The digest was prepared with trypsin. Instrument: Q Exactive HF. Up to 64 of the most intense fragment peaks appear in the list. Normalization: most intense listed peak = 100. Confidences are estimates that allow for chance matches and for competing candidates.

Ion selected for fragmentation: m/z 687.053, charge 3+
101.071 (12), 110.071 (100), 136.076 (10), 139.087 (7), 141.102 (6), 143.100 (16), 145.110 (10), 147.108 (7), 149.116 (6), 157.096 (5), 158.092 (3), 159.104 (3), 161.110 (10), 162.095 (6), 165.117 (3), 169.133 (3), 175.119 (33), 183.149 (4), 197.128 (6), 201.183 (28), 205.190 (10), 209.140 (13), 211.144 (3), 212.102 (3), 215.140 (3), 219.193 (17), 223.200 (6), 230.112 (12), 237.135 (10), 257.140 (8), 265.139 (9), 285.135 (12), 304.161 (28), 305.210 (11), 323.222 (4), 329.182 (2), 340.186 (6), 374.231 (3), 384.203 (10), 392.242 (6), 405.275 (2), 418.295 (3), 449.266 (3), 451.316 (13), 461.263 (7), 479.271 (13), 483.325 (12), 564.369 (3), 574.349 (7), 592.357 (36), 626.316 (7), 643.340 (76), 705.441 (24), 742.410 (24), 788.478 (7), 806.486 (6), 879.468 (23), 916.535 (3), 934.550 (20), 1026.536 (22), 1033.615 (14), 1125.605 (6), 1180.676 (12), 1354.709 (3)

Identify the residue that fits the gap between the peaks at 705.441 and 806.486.
The spacing comes out at 101.045. That corresponds to threonine (T), residue mass 101.048.

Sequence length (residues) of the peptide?
Residue count: 15.

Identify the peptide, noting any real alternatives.
[iTRAQ8plex]-SSIITQVFHVPLEER (confidence 0.99)

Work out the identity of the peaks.
110.07 H immonium; 643.34 y5; 592.36 b3; 175.12 y1; 304.16 y2; 705.44 b4; 742.41 y6; 879.47 y7; 1026.54 y8; 934.55 b6; 1033.62 b7; 479.27 b2; 209.14 internal HV-CO; 1180.68 b8; 101.07 Q immonium; 285.14 internal FH; 230.11 internal TQ; 305.21 cleaved tag; 237.14 internal HV; 384.20 internal VFH; 257.14 internal FH-CO; 626.32 y5-NH3; 788.48 b5-H2O; 574.35 b3-H2O; 461.26 b2-H2O; 392.24 b1; 197.13 internal VP; 1125.61 y9; 806.49 b5; 340.19 internal PLE; 183.15 internal PL-CO; 211.14 internal PL; 158.09 y1-NH3; 1354.71 y11; 212.10 internal TQ-H2O; 215.14 internal IT; 916.54 b6-H2O; 169.13 internal VP-CO; 564.37 a3; 329.18 internal TQV

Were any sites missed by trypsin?
None were missed.

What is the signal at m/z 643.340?
m/z 643.340 corresponds to y5, i.e. the last 5 residues (PLEER), charge 1+.

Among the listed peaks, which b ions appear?
b1, b2, b3, b4, b5, b6, b7 and b8.

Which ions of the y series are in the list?
y1, y2, y5, y6, y7, y8, y9 and y11.